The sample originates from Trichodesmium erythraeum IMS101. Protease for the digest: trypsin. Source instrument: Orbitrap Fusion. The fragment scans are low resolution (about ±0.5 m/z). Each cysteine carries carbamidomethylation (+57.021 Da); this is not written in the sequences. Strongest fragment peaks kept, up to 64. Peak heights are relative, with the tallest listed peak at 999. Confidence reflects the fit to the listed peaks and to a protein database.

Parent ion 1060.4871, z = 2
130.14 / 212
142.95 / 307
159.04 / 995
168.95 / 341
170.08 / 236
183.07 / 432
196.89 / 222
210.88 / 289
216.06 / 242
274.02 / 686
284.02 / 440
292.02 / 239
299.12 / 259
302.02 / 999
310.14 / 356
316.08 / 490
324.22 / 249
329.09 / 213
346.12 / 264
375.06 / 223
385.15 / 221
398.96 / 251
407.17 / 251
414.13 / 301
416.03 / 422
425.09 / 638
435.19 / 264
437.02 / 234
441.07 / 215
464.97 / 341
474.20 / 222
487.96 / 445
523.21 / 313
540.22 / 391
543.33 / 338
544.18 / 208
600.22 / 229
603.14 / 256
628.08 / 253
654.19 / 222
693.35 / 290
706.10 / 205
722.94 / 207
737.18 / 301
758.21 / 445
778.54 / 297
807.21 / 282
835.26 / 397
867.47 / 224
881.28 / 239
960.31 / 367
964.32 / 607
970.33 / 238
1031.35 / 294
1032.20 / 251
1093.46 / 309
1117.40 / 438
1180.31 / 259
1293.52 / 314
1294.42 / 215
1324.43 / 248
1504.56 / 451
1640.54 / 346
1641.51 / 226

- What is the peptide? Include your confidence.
  DWWEPLLSEEYQAYYK, probability 99%

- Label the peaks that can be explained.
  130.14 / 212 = unassigned
142.95 / 307 = unassigned
159.04 / 995 = imm. W
168.95 / 341 = unassigned
170.08 / 236 = unassigned
183.07 / 432 = unassigned
196.89 / 222 = unassigned
210.88 / 289 = unassigned
216.06 / 242 = unassigned
274.02 / 686 = a2
284.02 / 440 = b2-H2O
292.02 / 239 = y2-H2O
299.12 / 259 = unassigned
302.02 / 999 = b2
310.14 / 356 = y2
316.08 / 490 = unassigned
324.22 / 249 = unassigned
329.09 / 213 = unassigned
346.12 / 264 = unassigned
375.06 / 223 = unassigned
385.15 / 221 = unassigned
398.96 / 251 = unassigned
407.17 / 251 = unassigned
414.13 / 301 = unassigned
416.03 / 422 = unassigned
425.09 / 638 = unassigned
435.19 / 264 = unassigned
437.02 / 234 = unassigned
441.07 / 215 = unassigned
464.97 / 341 = unassigned
474.20 / 222 = unassigned
487.96 / 445 = unassigned
523.21 / 313 = unassigned
540.22 / 391 = unassigned
543.33 / 338 = unassigned
544.18 / 208 = y4
600.22 / 229 = unassigned
603.14 / 256 = unassigned
628.08 / 253 = unassigned
654.19 / 222 = y5-H2O
693.35 / 290 = unassigned
706.10 / 205 = unassigned
722.94 / 207 = unassigned
737.18 / 301 = unassigned
758.21 / 445 = unassigned
778.54 / 297 = unassigned
807.21 / 282 = unassigned
835.26 / 397 = y6
867.47 / 224 = unassigned
881.28 / 239 = unassigned
960.31 / 367 = unassigned
964.32 / 607 = y7
970.33 / 238 = unassigned
1031.35 / 294 = unassigned
1032.20 / 251 = unassigned
1093.46 / 309 = y8
1117.40 / 438 = unassigned
1180.31 / 259 = y9
1293.52 / 314 = y10
1294.42 / 215 = y10 M+1
1324.43 / 248 = unassigned
1504.56 / 451 = unassigned
1640.54 / 346 = unassigned
1641.51 / 226 = unassigned